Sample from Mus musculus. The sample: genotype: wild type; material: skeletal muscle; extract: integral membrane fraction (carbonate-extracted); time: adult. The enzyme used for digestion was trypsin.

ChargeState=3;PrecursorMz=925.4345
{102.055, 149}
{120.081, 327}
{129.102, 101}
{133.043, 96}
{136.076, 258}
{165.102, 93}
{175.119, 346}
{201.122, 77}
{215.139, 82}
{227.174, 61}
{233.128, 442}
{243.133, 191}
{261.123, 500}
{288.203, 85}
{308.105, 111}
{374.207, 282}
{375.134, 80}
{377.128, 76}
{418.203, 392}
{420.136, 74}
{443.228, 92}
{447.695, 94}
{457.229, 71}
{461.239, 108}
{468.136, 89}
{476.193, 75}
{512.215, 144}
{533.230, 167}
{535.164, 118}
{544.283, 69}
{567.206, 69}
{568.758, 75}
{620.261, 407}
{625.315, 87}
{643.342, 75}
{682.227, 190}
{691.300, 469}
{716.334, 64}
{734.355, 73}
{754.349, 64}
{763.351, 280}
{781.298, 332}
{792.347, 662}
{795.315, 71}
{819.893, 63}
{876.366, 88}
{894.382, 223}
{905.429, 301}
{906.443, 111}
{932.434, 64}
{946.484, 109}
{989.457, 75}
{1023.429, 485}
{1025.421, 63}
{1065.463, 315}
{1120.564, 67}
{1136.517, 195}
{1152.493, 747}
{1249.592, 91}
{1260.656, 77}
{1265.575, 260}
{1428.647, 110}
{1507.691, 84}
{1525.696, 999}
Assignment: FC[+57.0215]C[+57.0215]VDVLEILPYLSC[+57.0215]LTASDQDR (0.99)
Modified residues: carbamidomethylation on C2, carbamidomethylation on C3 and carbamidomethylation on C15 | Elemental formula: C119H188N30O40S3 | Calculated monoisotopic mass: 2773.2761 Da | Backbone bonds with an ion: 20 of 22 | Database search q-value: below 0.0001 | Protein's organism: Mus musculus
Fragment ions: 1525.696 y13; 1152.493 y10; 792.347 y7; 261.123 PY internal; 1023.429 b8; 691.300 y6; 233.128 PY-28 internal; 620.261 y5; 418.203 y3; 175.119 y1; 781.298 b6; 120.081 immonium F; 1065.463 y9; 905.429 y8; 374.207 LPY internal; 763.351 y13^2; 1265.575 y11; 136.076 immonium Y; 894.382 b7; 1136.517 b9; 243.133 LE internal; 682.227 b5; 533.230 y4; 102.055 immonium E; 535.164 C[+57.0215]C[+57.0215]VD internal; 308.105 b2; 1428.647 y12; 461.239 PYLS internal; 133.043 immonium C(cam); 1249.592 b10; 468.136 b3; 876.366 b7-18; 1507.691 y13-18; 215.139 LT internal; 375.134 C[+57.0215]VD internal; 201.122 LS internal; 420.136 C[+57.0215]C[+57.0215]V internal; 734.355 PYLSC[+57.0215]L internal; 457.229 DVLE internal; 567.206 b4; 754.349 y13-18^2; 932.434 y16-17^2; 819.893 y14^2; 227.174 IL internal